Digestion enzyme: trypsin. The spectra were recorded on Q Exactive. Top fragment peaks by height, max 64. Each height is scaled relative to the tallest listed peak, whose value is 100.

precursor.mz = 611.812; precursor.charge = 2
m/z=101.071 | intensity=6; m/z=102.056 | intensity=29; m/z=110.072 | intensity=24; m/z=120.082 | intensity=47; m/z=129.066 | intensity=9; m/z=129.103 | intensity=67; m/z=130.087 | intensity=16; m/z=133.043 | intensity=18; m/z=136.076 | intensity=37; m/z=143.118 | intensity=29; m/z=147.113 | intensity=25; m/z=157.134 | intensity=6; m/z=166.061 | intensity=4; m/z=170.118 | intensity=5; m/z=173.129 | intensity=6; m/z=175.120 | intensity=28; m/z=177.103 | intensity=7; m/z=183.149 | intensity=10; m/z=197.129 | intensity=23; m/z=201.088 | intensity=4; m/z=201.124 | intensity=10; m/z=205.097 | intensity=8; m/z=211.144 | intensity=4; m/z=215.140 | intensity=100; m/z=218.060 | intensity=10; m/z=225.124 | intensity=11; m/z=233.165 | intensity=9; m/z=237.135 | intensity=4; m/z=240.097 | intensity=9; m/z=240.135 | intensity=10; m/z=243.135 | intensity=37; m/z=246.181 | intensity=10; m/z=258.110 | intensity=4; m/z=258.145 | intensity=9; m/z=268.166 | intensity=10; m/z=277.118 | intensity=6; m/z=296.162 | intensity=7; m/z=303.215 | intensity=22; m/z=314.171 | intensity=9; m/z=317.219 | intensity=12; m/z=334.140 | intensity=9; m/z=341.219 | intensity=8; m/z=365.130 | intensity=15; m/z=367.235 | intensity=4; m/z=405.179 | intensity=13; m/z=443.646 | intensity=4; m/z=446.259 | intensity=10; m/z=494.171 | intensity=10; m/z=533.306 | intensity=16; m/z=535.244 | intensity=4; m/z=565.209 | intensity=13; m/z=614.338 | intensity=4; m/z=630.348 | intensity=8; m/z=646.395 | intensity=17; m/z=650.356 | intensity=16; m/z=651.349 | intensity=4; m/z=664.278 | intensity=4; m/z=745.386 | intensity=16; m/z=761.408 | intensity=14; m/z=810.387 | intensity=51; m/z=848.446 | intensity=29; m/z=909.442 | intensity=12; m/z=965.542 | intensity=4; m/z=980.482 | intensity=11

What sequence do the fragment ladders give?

Precursor (2+) at m/z 611.812: neutral mass 1221.609 Da.

y series | from C-terminus | start H2O + H+ (19.018):
y1 147.113: +128.095 = K
y2 246.181: +99.068 = V
y3 317.219: +71.038 = A
y4 446.259: +129.040 = E
y6 650.356: +204.097 = tentatively F + G, order unknown
y7 810.387: +160.031 = C(+57.02)
y8 909.442: +99.055 = V
y9 980.482: +71.040 = A
Subtract the last y ion from the whole peptide (MH+): 242.13 = tentatively E + L/I, or K + N, order unknown

b ladder, read from the N-terminal end, beginning with a proton (1.007):
b2 243.135: +242.128 = tentatively E + L/I, or K + N, order unknown
b3 314.171: +71.036 = A

These singly charged ions give only part of the sequence: [242.128]AVC(cam)[204.097]EAVK.

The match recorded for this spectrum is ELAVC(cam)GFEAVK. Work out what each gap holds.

- EL: calculated 242.127, observed 242.128
- GF: calculated 204.090, observed 204.097
Total: 1221.606 Da calculated, 1221.609 Da from the precursor.

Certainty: very strong, 99%
Identified fragments: y1 at 147.113 | y2 at 246.181 | y3 at 317.219 | y4 at 446.259 | y6 at 650.356 | y7 at 810.387 | y8 at 909.442 | y9 at 980.482 | b2 at 243.135 | b3 at 314.171 | y1-H2O at 129.103 | y1-NH3 at 130.087 | b2-H2O at 225.124 | b3-H2O at 296.162 | a1 at 102.056 | a2 at 215.140 | int GF-CO at 177.103 | int EA at 201.088 | int GF at 205.097 | int C(cam)G at 218.060 | int FE at 277.118 | int GFE at 334.140 | int C(cam)GF at 365.130 | int GFEA at 405.179 | int C(cam)GFE at 494.171 | imm F at 120.082 | imm C(cam) at 133.043